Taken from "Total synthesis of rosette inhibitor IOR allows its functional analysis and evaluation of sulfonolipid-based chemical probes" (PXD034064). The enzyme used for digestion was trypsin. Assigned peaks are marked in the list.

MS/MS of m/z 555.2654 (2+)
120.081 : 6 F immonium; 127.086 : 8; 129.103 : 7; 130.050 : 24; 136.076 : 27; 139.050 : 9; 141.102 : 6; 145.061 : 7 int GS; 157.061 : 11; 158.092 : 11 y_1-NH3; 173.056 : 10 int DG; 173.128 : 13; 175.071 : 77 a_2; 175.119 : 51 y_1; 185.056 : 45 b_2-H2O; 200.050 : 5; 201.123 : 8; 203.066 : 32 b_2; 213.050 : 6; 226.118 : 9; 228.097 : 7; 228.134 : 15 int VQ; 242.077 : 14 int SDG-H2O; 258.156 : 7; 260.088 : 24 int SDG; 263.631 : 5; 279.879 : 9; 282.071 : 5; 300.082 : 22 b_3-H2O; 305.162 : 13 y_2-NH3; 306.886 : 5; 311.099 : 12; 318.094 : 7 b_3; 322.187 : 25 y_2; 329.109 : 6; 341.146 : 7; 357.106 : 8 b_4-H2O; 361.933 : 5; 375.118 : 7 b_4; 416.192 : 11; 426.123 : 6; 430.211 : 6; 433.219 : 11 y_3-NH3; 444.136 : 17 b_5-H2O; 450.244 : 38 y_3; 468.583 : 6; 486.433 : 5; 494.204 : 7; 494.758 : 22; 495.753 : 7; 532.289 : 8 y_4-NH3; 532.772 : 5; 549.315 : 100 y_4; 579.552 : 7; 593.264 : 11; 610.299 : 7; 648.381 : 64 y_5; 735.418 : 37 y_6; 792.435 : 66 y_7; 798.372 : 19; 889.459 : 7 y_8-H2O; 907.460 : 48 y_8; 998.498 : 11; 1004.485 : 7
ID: DSDGSVVQFR (confidence 0.99)
Modifications: none
Formula: C46H72N14O18
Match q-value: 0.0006
From protein: DNA-directed RNA polymerase subunit (PTSG_00190, F2TVS2)
Protein's organism: Salpingoeca rosetta
Residues the ladder does not order: D1-S2